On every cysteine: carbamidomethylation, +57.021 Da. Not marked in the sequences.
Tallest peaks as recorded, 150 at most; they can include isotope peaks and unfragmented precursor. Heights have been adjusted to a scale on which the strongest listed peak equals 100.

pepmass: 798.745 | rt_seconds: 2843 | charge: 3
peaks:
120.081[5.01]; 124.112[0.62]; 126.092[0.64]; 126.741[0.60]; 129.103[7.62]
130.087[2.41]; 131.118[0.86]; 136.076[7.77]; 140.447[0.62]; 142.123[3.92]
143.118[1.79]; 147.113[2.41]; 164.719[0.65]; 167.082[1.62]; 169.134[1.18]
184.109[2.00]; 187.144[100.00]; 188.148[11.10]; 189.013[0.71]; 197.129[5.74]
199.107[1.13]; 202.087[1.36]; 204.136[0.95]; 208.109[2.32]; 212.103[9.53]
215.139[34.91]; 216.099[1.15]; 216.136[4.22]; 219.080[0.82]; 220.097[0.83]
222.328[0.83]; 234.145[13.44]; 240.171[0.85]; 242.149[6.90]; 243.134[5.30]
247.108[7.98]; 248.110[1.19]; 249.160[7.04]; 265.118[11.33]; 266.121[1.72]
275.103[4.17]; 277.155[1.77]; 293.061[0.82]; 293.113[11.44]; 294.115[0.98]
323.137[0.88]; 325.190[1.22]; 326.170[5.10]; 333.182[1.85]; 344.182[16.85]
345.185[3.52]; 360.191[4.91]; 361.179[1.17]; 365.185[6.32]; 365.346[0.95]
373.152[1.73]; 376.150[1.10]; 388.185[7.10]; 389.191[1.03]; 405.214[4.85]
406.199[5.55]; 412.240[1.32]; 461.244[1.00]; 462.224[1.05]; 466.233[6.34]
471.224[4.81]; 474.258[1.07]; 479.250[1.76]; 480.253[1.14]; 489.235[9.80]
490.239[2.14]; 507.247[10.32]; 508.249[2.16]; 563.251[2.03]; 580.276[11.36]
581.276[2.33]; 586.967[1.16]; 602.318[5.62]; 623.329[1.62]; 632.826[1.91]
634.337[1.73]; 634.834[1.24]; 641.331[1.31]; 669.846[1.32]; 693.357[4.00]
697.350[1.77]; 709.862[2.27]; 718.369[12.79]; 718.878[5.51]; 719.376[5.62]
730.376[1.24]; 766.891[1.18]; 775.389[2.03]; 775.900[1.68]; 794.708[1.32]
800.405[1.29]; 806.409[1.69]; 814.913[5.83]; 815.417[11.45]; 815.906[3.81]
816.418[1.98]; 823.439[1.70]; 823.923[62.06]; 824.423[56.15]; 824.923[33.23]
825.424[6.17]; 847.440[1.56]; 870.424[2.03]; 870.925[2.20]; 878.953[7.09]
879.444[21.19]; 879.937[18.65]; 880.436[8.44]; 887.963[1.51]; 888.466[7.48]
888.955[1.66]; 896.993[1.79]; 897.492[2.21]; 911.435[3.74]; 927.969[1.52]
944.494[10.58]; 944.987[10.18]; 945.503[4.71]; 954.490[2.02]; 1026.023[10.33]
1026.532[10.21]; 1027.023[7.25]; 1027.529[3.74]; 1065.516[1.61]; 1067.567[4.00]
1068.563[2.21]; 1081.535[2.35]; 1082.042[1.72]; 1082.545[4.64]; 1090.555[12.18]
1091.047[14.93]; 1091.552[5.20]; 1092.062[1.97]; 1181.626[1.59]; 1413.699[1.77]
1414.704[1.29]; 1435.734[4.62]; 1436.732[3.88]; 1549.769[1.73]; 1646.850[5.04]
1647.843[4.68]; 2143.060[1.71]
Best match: TIEYLQPNPASRAKLSM(ox)INTM
Probability: 85%
Other possibilities: anything else - 15%
Mods: oxidation on M17
Share of listed intensity explained: 70%
Bonds covered: 9 of 20
Observed mass: 2393.213 Da
Order not fixed by the main ion series: T1-I2, S11-M21
Ion assignments:
- 187.144: a2
- 823.923: y15++
- 824.423: y15++ isotope
- 215.139: b2
- 824.923: y15++ 2nd isotope
- 879.444: y16-NH3++
- 344.182: b3
- 718.369: y13++
- 1090.555: y19++
- 815.417: y15-NH3++
- 293.113: internal EY
- 265.118: internal EY-CO
- 188.148: a2 isotope
- 944.494: y17++
- 1026.023: y18++
- 507.247: b4
- 1026.532: y18++ isotope
- 944.987: y17++ isotope
- 489.235: b4-H2O
- 212.103: internal PN
- 136.076: Imm-Y
- 388.185: internal IEY-H2O
- 878.953: y16-H2O++
- 249.160: internal YL-CO
- 242.149: internal LQ
- 825.424: y15++ 3rd isotope
- 814.913: y15-H2O++
- 197.129: b2-H2O
- 602.318: b5-H2O
- 406.199: internal IEY
- 243.134: internal IE
- 326.170: b3-H2O
- 1646.850: y15
- 405.214: internal YLQ
- 1647.843: y15 isotope
- 1435.734: y13
- 275.103: internal EY-H2O
- 1436.732: y13 isotope
- 345.185: b3 isotope
- 1081.535: y19-H2O++
- 709.862: y13-NH3++
- 508.249: b4 isotope
- 490.239: b4-H2O isotope
- 775.389: y14++
- 184.109: internal PN-CO
- 277.155: internal YL
- 479.250: a4
- 1549.769: y14
- 634.337: y11++
- 266.121: internal EY-CO isotope
- 1082.042: y19-H2O++ isotope
- 623.329: internal PNPASR
- 887.963: y16++
- 669.846: y12++
- 730.376: b6-H2O
- 634.834: y11++ isotope
- 766.891: y14-NH3++
- 216.099: internal NT
- 480.253: a4 isotope
- 389.191: internal IEY-H2O isotope
- 461.244: internal LSM(ox)I
- 294.115: internal EY isotope

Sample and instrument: The sample derives from Homo sapiens. The technique used to fragment the peptides was HCD.